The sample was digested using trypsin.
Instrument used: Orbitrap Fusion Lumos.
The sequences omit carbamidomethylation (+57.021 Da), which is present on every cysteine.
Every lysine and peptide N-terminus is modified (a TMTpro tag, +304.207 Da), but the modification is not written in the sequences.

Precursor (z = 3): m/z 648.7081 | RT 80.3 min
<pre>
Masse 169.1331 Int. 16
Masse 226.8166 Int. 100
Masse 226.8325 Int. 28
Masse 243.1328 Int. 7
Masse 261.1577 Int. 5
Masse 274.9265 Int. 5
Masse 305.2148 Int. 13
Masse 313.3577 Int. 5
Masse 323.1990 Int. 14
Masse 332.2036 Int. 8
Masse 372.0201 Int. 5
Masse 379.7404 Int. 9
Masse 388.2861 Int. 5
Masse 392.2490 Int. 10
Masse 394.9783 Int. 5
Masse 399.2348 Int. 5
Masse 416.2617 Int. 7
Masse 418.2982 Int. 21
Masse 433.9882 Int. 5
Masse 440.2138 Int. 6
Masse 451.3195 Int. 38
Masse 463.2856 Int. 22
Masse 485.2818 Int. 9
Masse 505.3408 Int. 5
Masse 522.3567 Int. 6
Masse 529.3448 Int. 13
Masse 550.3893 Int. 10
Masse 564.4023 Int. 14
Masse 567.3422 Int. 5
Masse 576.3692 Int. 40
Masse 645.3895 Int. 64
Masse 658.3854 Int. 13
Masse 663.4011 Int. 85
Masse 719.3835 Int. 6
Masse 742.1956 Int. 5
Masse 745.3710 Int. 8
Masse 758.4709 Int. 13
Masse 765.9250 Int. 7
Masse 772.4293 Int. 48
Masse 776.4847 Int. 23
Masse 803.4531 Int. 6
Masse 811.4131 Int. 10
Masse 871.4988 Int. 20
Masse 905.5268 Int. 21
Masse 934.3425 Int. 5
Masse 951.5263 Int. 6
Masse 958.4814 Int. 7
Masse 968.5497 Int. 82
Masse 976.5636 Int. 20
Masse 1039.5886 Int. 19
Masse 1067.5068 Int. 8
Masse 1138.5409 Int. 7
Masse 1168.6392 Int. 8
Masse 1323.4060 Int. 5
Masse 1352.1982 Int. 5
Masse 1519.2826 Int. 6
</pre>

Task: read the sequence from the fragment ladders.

With a charge of 3+, the precursor at m/z 648.7081 amounts to 1943.102 Da as a neutral molecule.

y series | from C-terminus | start H2O + H+ (19.018):
y? 416.2617: +397.2439 = an unassigned stretch
y? 529.3448: +113.0831 = L/I
y? 658.3854: +129.0406 = E
y? 772.4293: +114.0439 = N
y? 871.4988: +99.0695 = V
y? 968.5497: +97.0509 = P
y? 1039.5886: +71.0389 = A
y? 1168.6392: +129.0506 = E
The gap from the last y ion to the whole peptide (MH+) is 775.47, which corresponds to an unassigned stretch

b series, read from the N-terminus, starting from a proton (1.007):
b1 392.2490: +391.2417 = S with the terminal +304.21
b2 463.2856: +71.0366 = A
b3 576.3692: +113.0836 = L/I
b4 663.4011: +87.0319 = S
b5 776.4847: +113.0836 = L/I
b6 905.5268: +129.0421 = E
b7 976.5636: +71.0368 = A

Reading, N- to C-terminus: SALSLEAPVNEL<397.2439> (unresolved stretches are given as masses). Mass does not tell L from I, so L stands for either.

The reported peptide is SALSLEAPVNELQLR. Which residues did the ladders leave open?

397.2439 Da is QLR, whose residues add up to 397.244.
The whole peptide comes to 1943.101 Da, against 1943.102 measured.

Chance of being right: 99%
Peak labels: 416.26 y3 | 529.34 y4 | 658.39 y5 | 772.43 y6 | 871.50 y7 | 968.55 y8 | 1039.59 y9 | 1168.64 y10 | 392.25 b1 | 463.29 b2 | 576.37 b3 | 663.40 b4 | 776.48 b5 | 905.53 b6 | 976.56 b7 | 399.23 y3-NH3 | 951.53 y8-NH3 | 645.39 b4-H2O | 758.47 b5-H2O | 243.13 int(LE) | 440.21 int(PVNE) | 305.21 tag ion